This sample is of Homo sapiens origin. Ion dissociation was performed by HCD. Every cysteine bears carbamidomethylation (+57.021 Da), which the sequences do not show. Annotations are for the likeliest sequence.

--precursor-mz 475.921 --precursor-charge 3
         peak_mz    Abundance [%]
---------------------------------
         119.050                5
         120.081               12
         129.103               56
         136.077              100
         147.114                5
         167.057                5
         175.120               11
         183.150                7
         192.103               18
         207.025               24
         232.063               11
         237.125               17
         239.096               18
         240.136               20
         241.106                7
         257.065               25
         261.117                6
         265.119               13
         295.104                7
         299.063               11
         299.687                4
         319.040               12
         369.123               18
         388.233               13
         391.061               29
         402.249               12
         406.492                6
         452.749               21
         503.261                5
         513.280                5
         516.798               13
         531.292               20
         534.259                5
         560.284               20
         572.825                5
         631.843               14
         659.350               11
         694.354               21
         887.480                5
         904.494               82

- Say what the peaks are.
  y1 +R 175.12; y3 +NL 402.25; y4 +E 531.29; y5 +Y 694.35; y7 +PL 904.49; y7++ 452.75; y8++ +K 516.80; y10++ +TE 631.84; b2 +YT 265.12; y4-H2O 513.28; a2 237.13; immonium Y 136.08

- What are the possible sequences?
  YTEKPLYENLR
Est. probability: 0.99

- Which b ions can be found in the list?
  b2.

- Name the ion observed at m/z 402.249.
  m/z 402.249 represents y3, namely the last 3 residues (NLR), charge 1+.

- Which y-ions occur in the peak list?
  y1, y3, y4, y5, y7, y8 and y10.